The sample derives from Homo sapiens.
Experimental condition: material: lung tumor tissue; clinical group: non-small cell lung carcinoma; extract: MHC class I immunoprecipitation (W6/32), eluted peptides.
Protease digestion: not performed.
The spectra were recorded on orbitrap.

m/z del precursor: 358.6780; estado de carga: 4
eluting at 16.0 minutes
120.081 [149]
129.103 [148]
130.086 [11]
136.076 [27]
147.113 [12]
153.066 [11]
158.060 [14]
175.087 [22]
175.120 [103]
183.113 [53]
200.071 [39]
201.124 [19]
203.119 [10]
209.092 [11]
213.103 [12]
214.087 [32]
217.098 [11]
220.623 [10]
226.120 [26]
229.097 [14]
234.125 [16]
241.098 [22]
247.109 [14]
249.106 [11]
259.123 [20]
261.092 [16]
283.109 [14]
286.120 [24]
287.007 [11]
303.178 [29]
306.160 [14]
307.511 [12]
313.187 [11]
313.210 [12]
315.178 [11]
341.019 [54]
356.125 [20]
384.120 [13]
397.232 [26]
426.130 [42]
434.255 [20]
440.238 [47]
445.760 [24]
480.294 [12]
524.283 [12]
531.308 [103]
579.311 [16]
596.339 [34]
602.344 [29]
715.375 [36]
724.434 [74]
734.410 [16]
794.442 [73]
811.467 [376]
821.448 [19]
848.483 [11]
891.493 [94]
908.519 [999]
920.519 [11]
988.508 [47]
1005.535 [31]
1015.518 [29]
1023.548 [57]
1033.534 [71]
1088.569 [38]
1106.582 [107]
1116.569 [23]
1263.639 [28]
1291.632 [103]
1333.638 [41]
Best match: NFM[Oxidation]DPSKRHQR, confident
Modified residues: oxidation on M3
Molecular formula: C59H94N22O18S
Calculated monoisotopic mass: 1430.6837 Da
Share of listed intensity explained: 62%
Backbone bonds with an ion: 8 of 10
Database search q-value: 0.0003
From protein: Tartrate-resistant acid phosphatase type 5 (ACP5, P13686)
Protein's organism: Homo sapiens
Peaks accounted for: y7 at 908.519, y6 at 811.467, imm F at 120.081, y9-CH4SO at 1106.582, y1 at 175.120, y7-NH3 at 891.493, y5 at 724.434, y6-NH3 at 794.442, y8 at 1023.548, y3 at 440.238, y4 at 596.339, y8-H2O at 1005.535, y2 at 303.178, y6-H2O++ at 397.232, y7-H2O++ at 445.760, y4-NH3 at 579.311, int. PSKRHQ at 734.410, a2 at 234.125, int. PSK at 313.187, y3++ at 220.623